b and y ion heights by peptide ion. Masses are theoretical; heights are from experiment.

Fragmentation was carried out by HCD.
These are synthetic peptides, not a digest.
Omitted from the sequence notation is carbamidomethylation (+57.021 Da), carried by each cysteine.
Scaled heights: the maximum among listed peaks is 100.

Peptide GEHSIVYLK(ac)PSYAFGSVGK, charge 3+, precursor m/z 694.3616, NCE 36
147.113 18 y1
204.134 35 y2
303.203 14 y3
324.130 23 b3
411.162 39 b4
447.256 47 y5
506.759 13 y10 2+
524.246 45 b5
594.325 45 y6
623.315 78 b6
665.362 37 y7
786.378 64 b7
828.425 31 y8
899.462 45 b8
915.457 29 y9
1012.510 100 y10
1069.568 6 b9

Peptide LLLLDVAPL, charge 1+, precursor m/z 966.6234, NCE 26
227.175 29 b2
229.155 38 y2
300.192 14 y3
340.259 40 b3
453.344 12 b4
568.370 55 b5
667.439 69 b6
738.476 100 b7
835.529 7 b8

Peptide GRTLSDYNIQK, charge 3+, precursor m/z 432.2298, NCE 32
147.113 14 y1
214.130 9 b2
275.171 18 y2
315.178 23 b3
388.255 18 y3
428.262 27 b4
502.298 30 y4
515.294 16 b5
630.321 100 b6
665.362 11 y5
780.389 5 y6
793.384 11 b7
907.427 14 b8

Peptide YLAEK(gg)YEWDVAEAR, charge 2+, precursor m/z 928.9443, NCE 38
175.119 37 y1
246.156 37 y2
277.155 51 b2
348.192 12 b3
375.199 11 y3
446.236 20 y4
545.304 76 y5
660.331 31 y6
846.410 57 y7
847.413 14 y13 2+
975.453 67 y8
1138.516 100 y9
1380.654 24 y10
1509.697 9 y11
1580.734 20 y12

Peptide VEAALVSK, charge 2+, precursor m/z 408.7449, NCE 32
147.113 10 y1
229.118 56 b2
234.145 65 y2
300.155 8 b3
333.213 43 y3
371.193 4 b4
446.297 20 y4
484.277 8 b5
517.334 20 y5
588.372 100 y6
717.414 57 y7

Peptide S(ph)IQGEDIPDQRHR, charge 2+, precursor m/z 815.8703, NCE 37
175.119 59 y1
312.178 26 y2
404.712 32 y6 2+
461.254 100 y7 2+
468.279 4 y3
518.768 14 y8 2+
596.338 63 y4
611.800 8 y10 2+
675.829 5 y11 2+
711.365 3 y5
732.371 19 y12 2+
808.417 18 y6
921.501 7 y7
1222.592 10 y10

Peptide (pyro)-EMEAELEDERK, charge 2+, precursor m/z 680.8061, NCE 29
147.113 7 y1
243.080 37 b2
303.214 21 y2
372.122 100 b3
395.209 11 y6 2+
432.257 45 y3
443.159 72 b4
459.730 16 y7 2+
495.249 40 y8 2+
547.283 37 y4
559.770 19 y9 2+
572.202 36 b5
625.290 2 y10 2+
676.326 66 y5
685.286 7 b6
789.410 66 y6
814.329 1 b7
918.453 29 y7
989.490 14 y8
1118.532 3 y9
1214.499 3 b10

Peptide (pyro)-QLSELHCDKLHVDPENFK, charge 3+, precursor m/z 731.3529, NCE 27
147.113 31 y1
225.123 3 b2
294.181 18 y2
312.155 8 b3
408.224 14 y3
441.198 16 b4
493.241 41 y8 2+
537.267 3 y4
549.783 11 y9 2+
554.282 3 b5
604.292 5 b10 2+
613.830 22 y10 2+
634.320 100 y5
671.344 8 y11 2+
672.822 60 b11 2+
691.341 16 b6
722.356 52 b12 2+
749.346 35 y6
751.359 31 y12 2+
779.870 98 b13 2+
819.888 44 y13 2+
848.415 37 y7
851.372 5 b7
876.430 11 y14 2+
892.917 13 b15 2+
940.952 4 y15 2+
949.939 32 b16 2+
966.399 14 b8
985.474 15 y8
1023.473 16 b17 2+
1094.494 12 b9
1207.578 7 b10
1558.732 4 b13

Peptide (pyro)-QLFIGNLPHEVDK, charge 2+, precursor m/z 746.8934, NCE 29
147.113 13 y1
225.123 1 b2
262.140 35 y2
361.208 19 y3
362.685 1 y6 2+
372.192 46 b3
476.248 2 y8 2+
485.276 28 b4
490.251 17 y4
504.759 19 y9 2+
542.297 15 b5
561.301 25 y10 2+
627.310 12 y5
634.835 13 y11 2+
656.340 11 b6
724.362 100 y6
769.424 28 b7
837.446 18 y7
951.489 14 y8
1003.536 5 b9
1008.511 84 y9
1121.595 10 y10
1132.579 10 b10
1231.647 10 b11
1346.674 6 b12

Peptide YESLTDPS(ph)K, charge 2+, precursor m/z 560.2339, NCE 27
147.113 10 y1
293.113 100 b2
380.145 24 b3
411.164 20 y3
493.229 7 b4
526.191 4 y4
627.239 17 y5
709.304 7 b6
740.323 11 y6
827.355 89 y7
956.397 8 y8

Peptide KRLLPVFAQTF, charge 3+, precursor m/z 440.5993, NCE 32
166.086 100 y1
256.189 3 b4 2+
267.134 24 y2
285.203 5 b2
304.716 22 b5 2+
354.250 17 b6 2+
398.287 5 b3
427.784 31 b7 2+
463.303 24 b8 2+
511.371 35 b4
527.332 5 b9 2+
608.424 3 b5
707.493 45 b6
854.561 30 b7
925.598 24 b8
1053.657 4 b9

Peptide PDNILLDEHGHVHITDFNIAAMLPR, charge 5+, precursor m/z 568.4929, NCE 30
175.119 6 y1
213.087 7 b2
258.652 2 y4 2+
272.172 17 y2
294.170 2 y5 2+
327.130 10 b3
385.256 21 y3
440.214 10 b4
516.296 43 y4
530.939 2 b14 3+
553.298 7 b5
587.333 100 y5
602.964 40 b16 3+
621.299 2 b11 2+
643.669 2 y17 3+
651.987 14 b17 3+
658.370 39 y6
670.833 2 b12 2+
690.001 65 b18 3+
739.363 11 b13 2+
781.409 5 b7
795.905 3 b14 2+
846.429 3 b15 2+
903.942 19 b16 2+
977.476 14 b17 2+
1034.498 34 b18 2+